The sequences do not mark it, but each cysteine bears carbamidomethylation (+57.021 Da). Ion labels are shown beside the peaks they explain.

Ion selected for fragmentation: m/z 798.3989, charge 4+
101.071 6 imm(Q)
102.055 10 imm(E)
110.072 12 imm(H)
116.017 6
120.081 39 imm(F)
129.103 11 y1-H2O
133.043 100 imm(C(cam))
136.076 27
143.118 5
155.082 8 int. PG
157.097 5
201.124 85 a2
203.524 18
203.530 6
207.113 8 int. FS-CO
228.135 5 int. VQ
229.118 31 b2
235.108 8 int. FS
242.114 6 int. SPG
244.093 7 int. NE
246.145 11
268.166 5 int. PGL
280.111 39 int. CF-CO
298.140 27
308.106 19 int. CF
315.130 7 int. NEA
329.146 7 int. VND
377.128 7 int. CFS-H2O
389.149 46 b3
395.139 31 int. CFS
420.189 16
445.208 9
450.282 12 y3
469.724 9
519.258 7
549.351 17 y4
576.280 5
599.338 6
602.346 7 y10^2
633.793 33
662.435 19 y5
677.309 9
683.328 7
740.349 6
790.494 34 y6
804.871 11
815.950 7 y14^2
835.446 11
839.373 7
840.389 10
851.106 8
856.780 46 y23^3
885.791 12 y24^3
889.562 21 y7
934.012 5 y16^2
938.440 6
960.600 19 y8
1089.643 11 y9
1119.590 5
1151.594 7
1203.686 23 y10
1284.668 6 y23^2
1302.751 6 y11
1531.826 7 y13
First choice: DLCFSPGLM[Oxidation]EASHVVNDVNEAVQLVFRK
How sure: very high, 99%
Modified residues: oxidation on M9
Chemical formula: C139H220N38O44S2
Theoretical neutral mass: 3189.5587 Da
Mass error: +2.4 ppm
Share of listed intensity explained: 73%
From protein: Haloacid dehalogenase-like hydrolase domain-containing 5 (HDHD5, Q9BXW7)
Location: 390-417
Measured neutral mass: 3189.566 Da
Order not fixed by the main ion series: D1-L2, P6-S12, H13-V14, N16-D17, F26-K28

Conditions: Organism: Homo sapiens. Proteins were cut into peptides with trypsin. Spectra were acquired by HCD fragmentation.